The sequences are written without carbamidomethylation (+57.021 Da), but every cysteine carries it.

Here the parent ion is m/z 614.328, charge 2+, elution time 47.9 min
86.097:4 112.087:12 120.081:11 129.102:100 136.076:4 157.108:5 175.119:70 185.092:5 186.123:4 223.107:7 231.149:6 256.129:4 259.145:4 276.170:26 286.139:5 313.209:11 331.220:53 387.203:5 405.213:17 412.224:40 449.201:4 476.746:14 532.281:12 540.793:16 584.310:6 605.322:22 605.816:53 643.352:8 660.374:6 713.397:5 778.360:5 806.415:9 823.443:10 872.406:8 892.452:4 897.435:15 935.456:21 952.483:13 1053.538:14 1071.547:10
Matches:
  FKEYSIERR, probability 99%
Calculated monoisotopic mass: 1226.6408 Da
Explained intensity: 73%
Cleavages seen: 6 of 8
From protein: Vitellogenin (NEMVEDRAFT_v1g205229, A7S177)
Residues: 1042-1050
Protein's organism: Nematostella vectensis
Precursor neutral mass: 1226.641 Da
Order not fixed by the main ion series: S5-E7
Peak labels:
  86.10 Imm-L/I
  112.09 Imm-R-NH3
  120.08 Imm-F
  136.08 Imm-Y
  157.11 y1-H2O
  175.12 y1
  259.15 b2-NH3
  276.17 b2
  313.21 y2-H2O
  331.22 y2
  387.20 b3-H2O
  405.21 b3
  412.22 y6²⁺
  476.75 y7²⁺
  532.28 y8-NH3²⁺
  540.79 y8²⁺
  605.32 precursor-H2O²⁺
  605.82 precursor-NH3²⁺
  643.35 y5-NH3
  660.37 y5
  806.42 y6-NH3
  823.44 y6
  897.44 b7
  935.46 y7-NH3
  952.48 y7
  1053.54 b8

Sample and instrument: The sample analysed here came from Nematostella vectensis. Digestion was done with trypsin. Instrument: Q Exactive, HCD.